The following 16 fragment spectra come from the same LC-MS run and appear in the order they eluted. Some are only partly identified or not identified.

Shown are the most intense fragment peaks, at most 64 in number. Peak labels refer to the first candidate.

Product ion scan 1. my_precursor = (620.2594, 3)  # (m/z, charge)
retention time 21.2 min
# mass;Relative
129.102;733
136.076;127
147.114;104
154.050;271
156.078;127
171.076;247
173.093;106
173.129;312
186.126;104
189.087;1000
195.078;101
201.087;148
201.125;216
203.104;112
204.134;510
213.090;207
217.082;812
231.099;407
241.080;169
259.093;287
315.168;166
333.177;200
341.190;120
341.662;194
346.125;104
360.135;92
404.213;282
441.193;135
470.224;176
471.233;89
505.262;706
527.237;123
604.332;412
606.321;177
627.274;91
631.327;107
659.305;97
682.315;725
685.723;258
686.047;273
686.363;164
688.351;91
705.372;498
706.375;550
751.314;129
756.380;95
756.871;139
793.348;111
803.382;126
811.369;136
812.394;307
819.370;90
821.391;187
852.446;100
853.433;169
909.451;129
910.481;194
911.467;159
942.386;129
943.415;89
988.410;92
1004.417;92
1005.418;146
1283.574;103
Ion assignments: 156.08 = y(1); 231.10 = a(2); 241.08 = b(2)-H2O; 259.09 = b(2); 341.19 = y(3); 341.66 = y(6)++; 441.19 = b(4)-H2O; 682.32 = y(6); 751.31 = y(13)++; 793.35 = y(7)-H2O; 811.37 = y(7); 942.39 = y(8)
Peptide matches:
1. EEVTEEAEMEPEDKGH (confidence 90%)

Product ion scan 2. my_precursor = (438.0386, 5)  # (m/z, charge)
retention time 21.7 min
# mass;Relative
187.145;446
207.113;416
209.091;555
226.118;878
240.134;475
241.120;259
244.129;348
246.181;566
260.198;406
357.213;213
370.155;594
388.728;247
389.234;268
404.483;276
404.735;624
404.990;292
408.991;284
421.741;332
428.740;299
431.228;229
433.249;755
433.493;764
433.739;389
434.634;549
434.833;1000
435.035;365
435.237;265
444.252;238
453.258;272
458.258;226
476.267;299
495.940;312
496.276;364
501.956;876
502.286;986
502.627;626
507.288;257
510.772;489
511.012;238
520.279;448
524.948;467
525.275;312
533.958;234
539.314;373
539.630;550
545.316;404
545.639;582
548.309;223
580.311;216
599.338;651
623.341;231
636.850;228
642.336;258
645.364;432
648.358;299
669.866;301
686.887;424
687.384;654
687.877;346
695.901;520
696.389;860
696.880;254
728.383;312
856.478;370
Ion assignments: 240.13 = b(2)-H2O; 241.12 = b(2)-NH3; 246.18 = y(2); 357.21 = y(3)-H2O; 370.16 = b(3)-NH3; 404.74 = y(7)++; 434.63 = precursor-NH3^5; 434.83 = precursor-NH3^5 13C; 435.04 = precursor-NH3^5 13C2; 435.24 = precursor-NH3^5 13C3; 458.26 = y(4)-H2O; 476.27 = y(4); 495.94 = y(12)+++; 496.28 = y(12)+++ 13C; 524.95 = y(13)+++; 623.34 = y(5); 669.87 = y(11)++
Peptide matches:
1. KEEVKSFMDRKKGFTEVK (confidence 90%)

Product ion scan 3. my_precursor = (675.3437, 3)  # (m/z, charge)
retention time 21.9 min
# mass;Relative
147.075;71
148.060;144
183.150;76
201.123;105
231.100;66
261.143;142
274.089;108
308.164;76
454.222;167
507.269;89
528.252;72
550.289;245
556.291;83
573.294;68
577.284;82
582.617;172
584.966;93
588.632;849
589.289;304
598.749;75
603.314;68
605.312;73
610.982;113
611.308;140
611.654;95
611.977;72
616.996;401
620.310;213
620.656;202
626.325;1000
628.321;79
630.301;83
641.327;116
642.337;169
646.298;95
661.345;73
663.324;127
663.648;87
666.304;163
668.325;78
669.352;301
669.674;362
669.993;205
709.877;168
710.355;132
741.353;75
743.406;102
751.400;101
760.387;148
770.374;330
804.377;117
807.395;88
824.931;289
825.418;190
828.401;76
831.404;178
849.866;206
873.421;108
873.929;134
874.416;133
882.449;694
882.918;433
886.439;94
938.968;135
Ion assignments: 148.06 = y(1); 261.14 = y(2); 454.22 = b(8)++; 528.25 = b(5); 550.29 = y(9)-H2O++; 641.33 = b(6); 669.35 = precursor-H2O+++; 669.67 = precursor-NH3+++; 709.88 = b(12)++; 751.40 = b(13)-H2O++; 770.37 = b(7); 824.93 = b(14)++; 873.42 = b(15)-H2O++; 873.93 = b(15)-NH3++; 882.45 = b(15)++; 938.97 = b(16)++
Peptide matches:
1. ARGENLEHLRNKTEDLE (confidence 99%)

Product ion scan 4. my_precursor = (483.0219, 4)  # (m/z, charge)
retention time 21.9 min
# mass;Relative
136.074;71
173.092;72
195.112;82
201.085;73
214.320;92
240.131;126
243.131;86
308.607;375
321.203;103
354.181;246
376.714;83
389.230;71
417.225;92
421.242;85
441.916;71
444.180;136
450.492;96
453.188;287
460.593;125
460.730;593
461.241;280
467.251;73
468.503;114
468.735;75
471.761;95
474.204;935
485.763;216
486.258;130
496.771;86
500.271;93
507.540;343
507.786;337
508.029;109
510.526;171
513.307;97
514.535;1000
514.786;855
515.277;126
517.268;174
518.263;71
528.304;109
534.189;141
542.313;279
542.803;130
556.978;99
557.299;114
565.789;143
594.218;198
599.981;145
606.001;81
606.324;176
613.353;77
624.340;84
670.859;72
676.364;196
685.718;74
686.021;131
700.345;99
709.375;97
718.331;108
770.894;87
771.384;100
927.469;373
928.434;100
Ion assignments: 243.13 = y(2)-H2O; 321.20 = b(5)++; 376.71 = b(6)-H2O++; 389.23 = y(3); 421.24 = b(7)++; 471.76 = y(8)-NH3++; 485.76 = b(8)++; 500.27 = y(4)-H2O; 513.31 = b(4); 542.31 = b(9)++; 556.98 = b(14)+++; 599.98 = b(15)+++; 700.35 = y(6)-H2O
Peptide matches:
1. RVKEKEAELKEAEKEL (confidence 90%)

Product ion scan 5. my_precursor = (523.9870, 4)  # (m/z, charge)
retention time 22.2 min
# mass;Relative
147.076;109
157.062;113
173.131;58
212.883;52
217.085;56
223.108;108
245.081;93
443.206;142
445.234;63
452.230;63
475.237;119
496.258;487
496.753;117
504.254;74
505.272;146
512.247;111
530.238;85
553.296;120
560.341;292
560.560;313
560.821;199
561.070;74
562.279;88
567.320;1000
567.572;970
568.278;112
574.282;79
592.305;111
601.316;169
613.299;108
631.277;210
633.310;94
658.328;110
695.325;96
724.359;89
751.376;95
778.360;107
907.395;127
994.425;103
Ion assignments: 147.08 = y(2); 443.21 = b(4); 530.24 = b(5); 631.28 = b(6); 778.36 = b(7); 907.40 = b(8); 994.43 = b(9)
Peptide matches:
1. NRGDSTFESKSYKMADEAG (confidence 90%)

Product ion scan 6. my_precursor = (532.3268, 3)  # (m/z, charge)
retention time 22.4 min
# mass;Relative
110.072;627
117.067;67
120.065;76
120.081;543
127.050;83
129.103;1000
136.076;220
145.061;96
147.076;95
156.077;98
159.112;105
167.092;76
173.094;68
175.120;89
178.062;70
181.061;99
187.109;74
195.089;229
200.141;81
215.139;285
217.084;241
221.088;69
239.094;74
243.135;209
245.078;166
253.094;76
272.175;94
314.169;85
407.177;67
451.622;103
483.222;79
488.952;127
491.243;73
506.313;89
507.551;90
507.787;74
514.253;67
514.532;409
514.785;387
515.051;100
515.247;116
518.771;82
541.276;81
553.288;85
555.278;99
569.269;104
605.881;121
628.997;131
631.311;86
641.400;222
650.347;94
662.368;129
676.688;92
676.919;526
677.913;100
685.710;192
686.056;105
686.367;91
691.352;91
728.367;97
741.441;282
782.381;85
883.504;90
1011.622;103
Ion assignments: 175.12 = y(1); 215.14 = a(2); 243.14 = b(2); 272.18 = y(2); 314.17 = b(3); 506.31 = y(8)++; 605.88 = y(10)++; 641.40 = y(5); 676.92 = y(12)++; 741.44 = y(13)++; 1011.62 = y(8)
Peptide matches:
1. IEAAAKKLEQLKPR (confidence 99%)

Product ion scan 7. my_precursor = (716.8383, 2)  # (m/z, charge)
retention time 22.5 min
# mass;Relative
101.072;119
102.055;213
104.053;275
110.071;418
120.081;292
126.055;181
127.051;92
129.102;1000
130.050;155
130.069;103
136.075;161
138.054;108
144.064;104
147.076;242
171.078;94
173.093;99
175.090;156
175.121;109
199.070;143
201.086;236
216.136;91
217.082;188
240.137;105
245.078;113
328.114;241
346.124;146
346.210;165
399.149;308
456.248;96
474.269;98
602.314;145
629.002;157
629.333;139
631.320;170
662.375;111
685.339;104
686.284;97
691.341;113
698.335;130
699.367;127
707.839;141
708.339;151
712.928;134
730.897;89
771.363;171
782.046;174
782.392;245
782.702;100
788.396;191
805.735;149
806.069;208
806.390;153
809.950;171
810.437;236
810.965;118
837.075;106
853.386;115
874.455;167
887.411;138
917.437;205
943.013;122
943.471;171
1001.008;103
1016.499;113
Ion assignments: 101.07 = immonium Q; 102.06 = a(1); 130.05 = y(1)-NH3; 147.08 = y(1); 199.07 = b(2)-H2O; 201.09 = y(2)-NH3; 217.08 = b(2); 328.11 = b(3)-H2O; 346.12 = b(3); 346.21 = y(3); 399.15 = b(4)-H2O; 474.27 = y(4); 602.31 = y(5); 707.84 = precursor-H2O++; 708.34 = precursor-NH3++; 771.36 = y(6)-NH3; 788.40 = y(6); 917.44 = y(7); 1016.50 = y(8)
Peptide matches:
1. ESEAVEWQQKAQ (confidence 99%)

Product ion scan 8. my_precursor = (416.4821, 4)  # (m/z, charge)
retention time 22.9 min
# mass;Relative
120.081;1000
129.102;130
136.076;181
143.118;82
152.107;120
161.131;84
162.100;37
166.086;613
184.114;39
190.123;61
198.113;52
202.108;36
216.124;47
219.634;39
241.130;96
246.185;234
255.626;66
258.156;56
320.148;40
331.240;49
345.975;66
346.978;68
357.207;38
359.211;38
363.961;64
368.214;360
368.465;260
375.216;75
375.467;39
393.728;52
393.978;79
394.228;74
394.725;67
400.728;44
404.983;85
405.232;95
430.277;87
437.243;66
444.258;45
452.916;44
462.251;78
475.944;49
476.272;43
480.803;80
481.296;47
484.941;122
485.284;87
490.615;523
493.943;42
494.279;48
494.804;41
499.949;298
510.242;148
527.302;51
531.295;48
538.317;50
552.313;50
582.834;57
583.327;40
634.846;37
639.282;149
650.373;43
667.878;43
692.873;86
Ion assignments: 120.08 = immonium F; 136.08 = immonium Y; 166.09 = y(1); 198.11 = b(3)++; 241.13 = b(2)-NH3; 255.63 = b(4)++; 258.16 = b(2); 320.15 = b(5)++; 462.25 = b(11)+++; 499.95 = b(12)+++; 510.24 = b(4); 582.83 = b(9)++; 634.85 = y(10)++; 639.28 = b(5); 692.87 = b(11)++
Peptide matches:
1. TRHDEIRKKYGLF (confidence 99%)

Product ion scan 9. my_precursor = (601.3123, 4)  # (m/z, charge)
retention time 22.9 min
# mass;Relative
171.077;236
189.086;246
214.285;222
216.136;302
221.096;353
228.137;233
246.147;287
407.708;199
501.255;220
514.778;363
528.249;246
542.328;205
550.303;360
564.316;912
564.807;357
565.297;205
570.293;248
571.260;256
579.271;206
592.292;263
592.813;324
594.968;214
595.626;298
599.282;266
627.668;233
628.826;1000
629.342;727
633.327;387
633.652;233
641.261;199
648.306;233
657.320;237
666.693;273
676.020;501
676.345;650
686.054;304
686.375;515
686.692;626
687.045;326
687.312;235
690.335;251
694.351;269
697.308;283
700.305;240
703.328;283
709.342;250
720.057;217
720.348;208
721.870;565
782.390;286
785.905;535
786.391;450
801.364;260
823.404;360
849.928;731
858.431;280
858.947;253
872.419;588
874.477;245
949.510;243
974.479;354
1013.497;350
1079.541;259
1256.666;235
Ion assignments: 246.15 = y(2); 514.78 = b(9)++; 564.32 = b(10)++; 628.83 = b(11)++; 633.33 = b(16)+++; 676.02 = b(17)+++; 721.87 = b(12)++; 785.91 = b(13)++; 849.93 = b(14)++; 949.51 = b(16)++; 1079.54 = y(18)-NH3++; 1256.67 = b(11)
Peptide matches:
1. ARQKKESEAVEWQQKAQMVQ (confidence 90%)

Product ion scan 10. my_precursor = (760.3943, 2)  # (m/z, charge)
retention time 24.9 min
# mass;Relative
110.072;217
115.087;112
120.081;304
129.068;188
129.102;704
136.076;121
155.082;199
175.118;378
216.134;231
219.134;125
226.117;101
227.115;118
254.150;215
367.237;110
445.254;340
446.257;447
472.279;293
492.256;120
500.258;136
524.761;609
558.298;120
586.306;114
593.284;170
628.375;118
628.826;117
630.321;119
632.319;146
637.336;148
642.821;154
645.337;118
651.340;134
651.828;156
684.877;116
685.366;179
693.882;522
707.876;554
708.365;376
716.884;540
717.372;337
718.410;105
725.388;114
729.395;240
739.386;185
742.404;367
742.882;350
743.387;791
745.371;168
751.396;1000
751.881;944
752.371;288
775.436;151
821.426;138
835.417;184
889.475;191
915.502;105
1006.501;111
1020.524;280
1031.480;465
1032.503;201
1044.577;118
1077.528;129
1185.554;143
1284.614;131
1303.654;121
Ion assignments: 120.08 = immonium F; 129.07 = b(2); 155.08 = int PG; 219.13 = y(2); 254.15 = int PGV; 367.24 = int PGVL; 445.25 = y(8)++; 472.28 = y(5); 500.26 = b(6); 524.76 = b(10)++; 593.28 = b(12)-NH3++; 628.38 = y(6); 642.82 = b(13)-NH3++; 651.34 = b(13)++; 651.83 = y(12)-H2O++; 707.88 = b(14)++; 751.40 = precursor-H2O++; 751.88 = precursor-NH3++; 775.44 = y(7); 889.48 = y(8); 1020.52 = y(9); 1031.48 = b(10)-NH3; 1185.55 = b(12)-NH3; 1284.61 = b(13)-NH3; 1303.65 = y(12)-NH3
Peptide matches:
1. GAAGSRMNFRPGVLS (confidence 99%)

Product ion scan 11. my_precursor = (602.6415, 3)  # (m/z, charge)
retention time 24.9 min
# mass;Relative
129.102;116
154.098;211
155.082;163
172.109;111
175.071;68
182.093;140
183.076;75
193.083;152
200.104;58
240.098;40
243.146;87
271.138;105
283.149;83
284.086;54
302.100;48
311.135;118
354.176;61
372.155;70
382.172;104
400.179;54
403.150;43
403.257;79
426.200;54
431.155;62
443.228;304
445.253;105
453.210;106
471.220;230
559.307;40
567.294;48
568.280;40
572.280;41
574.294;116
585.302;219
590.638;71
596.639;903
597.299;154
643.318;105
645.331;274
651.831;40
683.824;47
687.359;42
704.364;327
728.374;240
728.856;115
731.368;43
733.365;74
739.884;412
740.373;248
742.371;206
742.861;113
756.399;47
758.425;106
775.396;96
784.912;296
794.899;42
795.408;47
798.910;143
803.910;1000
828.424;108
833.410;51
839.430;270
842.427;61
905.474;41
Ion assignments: 155.08 = int PG; 172.11 = a(2); 175.07 = y(2)-H2O; 182.09 = b(2)-H2O; 183.08 = b(2)-NH3; 193.08 = y(2); 200.10 = b(2); 240.10 = b(3)-NH3; 271.14 = int AGAA; 311.14 = b(4)-NH3; 382.17 = b(5)-NH3; 559.31 = y(6); 596.64 = precursor-H2O+++; 704.36 = y(13)++; 731.37 = y(14)-NH3++; 739.88 = y(14)++; 742.37 = b(15)-NH3++; 775.40 = y(15)++; 794.90 = y(16)-H2O++; 795.41 = y(16)-NH3++; 798.91 = b(16)-NH3++; 803.91 = y(16)++; 839.43 = y(17)++; 842.43 = b(17)-NH3++
Peptide matches:
1. QAGAAGSRMNFRPGVLSS (confidence 90%)

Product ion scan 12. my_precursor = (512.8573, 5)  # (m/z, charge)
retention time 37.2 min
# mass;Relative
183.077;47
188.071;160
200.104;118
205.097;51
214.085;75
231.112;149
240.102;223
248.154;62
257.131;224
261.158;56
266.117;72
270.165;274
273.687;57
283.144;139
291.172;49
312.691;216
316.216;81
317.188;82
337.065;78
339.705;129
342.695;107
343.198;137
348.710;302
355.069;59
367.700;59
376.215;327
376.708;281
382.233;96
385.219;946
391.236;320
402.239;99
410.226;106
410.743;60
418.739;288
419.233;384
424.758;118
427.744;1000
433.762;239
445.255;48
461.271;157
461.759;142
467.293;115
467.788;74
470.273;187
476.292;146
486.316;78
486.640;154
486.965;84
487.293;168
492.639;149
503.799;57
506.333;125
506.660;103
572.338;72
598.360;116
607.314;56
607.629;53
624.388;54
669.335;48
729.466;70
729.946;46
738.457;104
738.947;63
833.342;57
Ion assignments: 183.08 = b(2)-NH3; 200.10 = b(2); 385.22 = y(3); 607.31 = y(16)+++; 669.34 = y(18)+++; 833.34 = y(7)
Peptide matches:
1. AQINQGESITHALKHVSDDMKTH (confidence 60%)

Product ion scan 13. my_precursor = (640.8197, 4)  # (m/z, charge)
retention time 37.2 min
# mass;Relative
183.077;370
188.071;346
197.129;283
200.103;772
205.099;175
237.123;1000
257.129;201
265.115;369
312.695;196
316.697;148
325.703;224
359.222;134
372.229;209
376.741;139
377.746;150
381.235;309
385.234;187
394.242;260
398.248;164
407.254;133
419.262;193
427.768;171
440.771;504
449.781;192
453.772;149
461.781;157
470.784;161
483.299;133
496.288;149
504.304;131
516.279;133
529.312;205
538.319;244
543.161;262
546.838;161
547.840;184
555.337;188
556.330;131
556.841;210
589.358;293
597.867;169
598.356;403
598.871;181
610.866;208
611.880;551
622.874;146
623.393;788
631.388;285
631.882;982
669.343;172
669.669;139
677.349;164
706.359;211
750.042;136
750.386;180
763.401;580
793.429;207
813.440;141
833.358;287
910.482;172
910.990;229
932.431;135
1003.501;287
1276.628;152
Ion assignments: 183.08 = b(2)-NH3; 200.10 = b(2); 257.13 = y(2); 669.34 = y(18)+++; 750.04 = y(20)+++; 833.36 = y(7); 910.48 = y(16)++; 910.99 = y(16)++ 13C; 932.43 = y(8); 1003.50 = y(18)++
Peptide matches:
1. AQINQGESITHALKHVSDDMKTH (confidence 90%)

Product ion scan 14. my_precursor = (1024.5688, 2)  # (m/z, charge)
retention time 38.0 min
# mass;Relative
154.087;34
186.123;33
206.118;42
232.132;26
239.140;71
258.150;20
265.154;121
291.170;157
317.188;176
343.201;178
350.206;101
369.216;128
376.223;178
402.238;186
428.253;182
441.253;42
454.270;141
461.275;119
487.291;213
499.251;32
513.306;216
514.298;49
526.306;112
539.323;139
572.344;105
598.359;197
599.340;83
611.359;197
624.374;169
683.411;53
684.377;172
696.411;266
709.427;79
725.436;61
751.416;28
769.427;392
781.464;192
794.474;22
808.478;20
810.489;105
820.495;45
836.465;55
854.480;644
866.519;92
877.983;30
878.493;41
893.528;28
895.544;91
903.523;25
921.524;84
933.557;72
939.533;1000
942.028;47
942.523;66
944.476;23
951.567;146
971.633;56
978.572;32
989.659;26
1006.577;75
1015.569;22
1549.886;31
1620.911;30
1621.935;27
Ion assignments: 499.25 = b(5); 877.98 = b(18)++; 903.52 = y(18)++; 942.03 = b(19)++; 942.52 = b(19)++ 13C; 1015.57 = precursor-H2O++; 1549.89 = y(15); 1620.91 = y(16)
Peptide matches:
1. (ac)-AEGKAGGAAGLFAKQVQKKF (confidence 90%)

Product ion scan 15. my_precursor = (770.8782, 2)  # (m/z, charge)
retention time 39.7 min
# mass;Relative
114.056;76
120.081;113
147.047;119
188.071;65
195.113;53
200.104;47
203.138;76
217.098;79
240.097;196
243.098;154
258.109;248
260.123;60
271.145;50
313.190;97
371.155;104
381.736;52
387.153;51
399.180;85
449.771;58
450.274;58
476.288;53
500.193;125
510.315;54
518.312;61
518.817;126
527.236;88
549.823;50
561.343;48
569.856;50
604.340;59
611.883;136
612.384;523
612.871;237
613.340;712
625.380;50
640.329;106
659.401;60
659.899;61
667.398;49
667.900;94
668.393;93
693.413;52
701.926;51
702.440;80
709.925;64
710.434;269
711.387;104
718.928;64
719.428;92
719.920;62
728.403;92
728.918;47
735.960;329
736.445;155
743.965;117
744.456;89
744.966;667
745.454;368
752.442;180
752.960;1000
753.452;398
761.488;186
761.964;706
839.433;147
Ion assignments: 114.06 = b(1); 203.14 = y(2); 243.10 = b(2); 371.16 = b(3); 500.19 = b(4)
Peptide matches:
1. (ac)-AEQEPTAEQLAQIA (confidence 90%)

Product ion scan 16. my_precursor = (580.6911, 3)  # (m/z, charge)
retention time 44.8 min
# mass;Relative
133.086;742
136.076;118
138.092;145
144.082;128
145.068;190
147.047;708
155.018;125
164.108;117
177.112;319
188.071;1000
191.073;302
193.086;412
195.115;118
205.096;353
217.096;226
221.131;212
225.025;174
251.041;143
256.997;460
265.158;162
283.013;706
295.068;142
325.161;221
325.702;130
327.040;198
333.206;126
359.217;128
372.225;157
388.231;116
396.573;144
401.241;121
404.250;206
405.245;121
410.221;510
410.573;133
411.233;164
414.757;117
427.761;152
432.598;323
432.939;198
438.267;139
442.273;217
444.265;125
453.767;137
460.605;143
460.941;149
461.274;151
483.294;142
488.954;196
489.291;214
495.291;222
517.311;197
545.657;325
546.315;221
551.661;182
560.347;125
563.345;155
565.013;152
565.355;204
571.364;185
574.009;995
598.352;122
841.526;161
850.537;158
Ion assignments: none
Peptide matches: not identified

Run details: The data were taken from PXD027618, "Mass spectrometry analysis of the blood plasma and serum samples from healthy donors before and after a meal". Origin (species): Homo sapiens. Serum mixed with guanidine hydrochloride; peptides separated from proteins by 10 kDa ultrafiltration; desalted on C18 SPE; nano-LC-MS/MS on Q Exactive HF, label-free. The sample: material: blood serum; clinical group: healthy; extract: endogenous peptides (below 10 kDa ultrafiltrate, C18 desalted). No protease was added before measurement. The instrument was Q Exactive HF.